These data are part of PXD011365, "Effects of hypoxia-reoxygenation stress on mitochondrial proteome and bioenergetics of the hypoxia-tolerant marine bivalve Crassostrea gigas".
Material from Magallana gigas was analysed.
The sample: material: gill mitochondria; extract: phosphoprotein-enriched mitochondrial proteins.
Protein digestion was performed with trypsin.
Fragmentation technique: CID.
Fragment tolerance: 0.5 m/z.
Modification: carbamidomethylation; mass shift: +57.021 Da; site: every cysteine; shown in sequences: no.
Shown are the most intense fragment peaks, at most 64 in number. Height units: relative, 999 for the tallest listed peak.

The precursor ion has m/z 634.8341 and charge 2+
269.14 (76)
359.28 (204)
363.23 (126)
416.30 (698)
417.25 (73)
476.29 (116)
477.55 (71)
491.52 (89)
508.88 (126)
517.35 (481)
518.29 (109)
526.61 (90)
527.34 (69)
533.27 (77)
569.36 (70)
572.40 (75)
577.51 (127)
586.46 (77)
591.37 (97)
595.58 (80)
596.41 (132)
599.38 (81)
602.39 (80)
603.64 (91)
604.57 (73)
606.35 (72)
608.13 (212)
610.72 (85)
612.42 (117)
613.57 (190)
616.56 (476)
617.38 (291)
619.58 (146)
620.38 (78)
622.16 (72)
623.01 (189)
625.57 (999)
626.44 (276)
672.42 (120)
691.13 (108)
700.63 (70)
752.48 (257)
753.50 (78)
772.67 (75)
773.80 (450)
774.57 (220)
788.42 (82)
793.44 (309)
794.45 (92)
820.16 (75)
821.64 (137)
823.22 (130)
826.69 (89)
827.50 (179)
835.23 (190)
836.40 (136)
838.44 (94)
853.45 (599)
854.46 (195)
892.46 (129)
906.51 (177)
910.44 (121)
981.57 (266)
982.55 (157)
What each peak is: 359.28: y3 | 363.23: b3 | 416.30: y4 | 417.25: y4 M+1 | 476.29: b4 | 517.35: y5 | 518.29: y5 M+1 | 599.38: y10++ | 612.42: y6-H2O | 625.57: prec-H2O++ | 752.48: b6 | 753.50: b6 M+1 | 793.44: y7 | 794.45: y7 M+1 | 853.45: b7 | 854.46: b7 M+1 | 892.46: b8-H2O | 906.51: y8 | 910.44: b8
Interpretation: AYQLYLTGPSR
Posterior probability: 0.99
Modified residues: none
Calculated monoisotopic mass: 1267.6561 Da
Precursor mass error: -1.9 ppm
Explained intensity: 45%
Observed mass: 1267.654 Da
Residues whose order the peaks leave open: Y2-Q3, Y5-L6, P9-R11